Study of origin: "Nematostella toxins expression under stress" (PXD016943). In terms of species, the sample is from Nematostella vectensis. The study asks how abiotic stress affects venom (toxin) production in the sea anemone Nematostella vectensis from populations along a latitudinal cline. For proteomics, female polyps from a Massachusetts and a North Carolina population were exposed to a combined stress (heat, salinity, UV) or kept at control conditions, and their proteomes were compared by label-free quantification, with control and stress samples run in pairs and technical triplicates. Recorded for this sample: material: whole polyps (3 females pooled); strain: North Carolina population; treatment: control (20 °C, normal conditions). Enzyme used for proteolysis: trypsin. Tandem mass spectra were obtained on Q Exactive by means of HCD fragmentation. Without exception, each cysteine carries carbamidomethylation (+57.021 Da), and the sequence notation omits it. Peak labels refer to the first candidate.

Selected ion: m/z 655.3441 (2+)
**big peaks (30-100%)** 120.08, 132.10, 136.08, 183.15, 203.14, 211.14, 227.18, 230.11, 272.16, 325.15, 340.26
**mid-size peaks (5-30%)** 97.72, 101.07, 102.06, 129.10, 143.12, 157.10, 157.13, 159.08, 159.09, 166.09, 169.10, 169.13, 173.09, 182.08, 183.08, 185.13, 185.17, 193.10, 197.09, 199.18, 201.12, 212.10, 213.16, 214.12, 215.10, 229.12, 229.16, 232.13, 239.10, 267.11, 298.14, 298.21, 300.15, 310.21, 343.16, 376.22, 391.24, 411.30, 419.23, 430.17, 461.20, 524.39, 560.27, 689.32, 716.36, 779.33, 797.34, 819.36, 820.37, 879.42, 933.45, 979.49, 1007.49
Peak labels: 203.14 y2 | 132.10 y1 | 120.08 imm. F | 136.08 imm. Y | 272.16 b3 | 298.14 internal PAE | 461.20 internal PAEY | 102.06 imm. E | 560.27 internal PAEYV | 879.42 b8 | 689.32 internal PAEYVE | 716.36 b7 | 185.13 y2-H2O | 419.23 b4 | 159.08 b2 | 300.15 internal VEA | 391.24 a4
Peptide matches:
#1 TGLFPAEYVEAL, secure, 99%
Modified residues: none
Monoisotopic mass: 1308.6602 Da
Error: +10.3 ppm
Precursor neutral mass: 1308.674 Da
Residues whose order the peaks leave open: T1-G2, P5-E7, V9-E10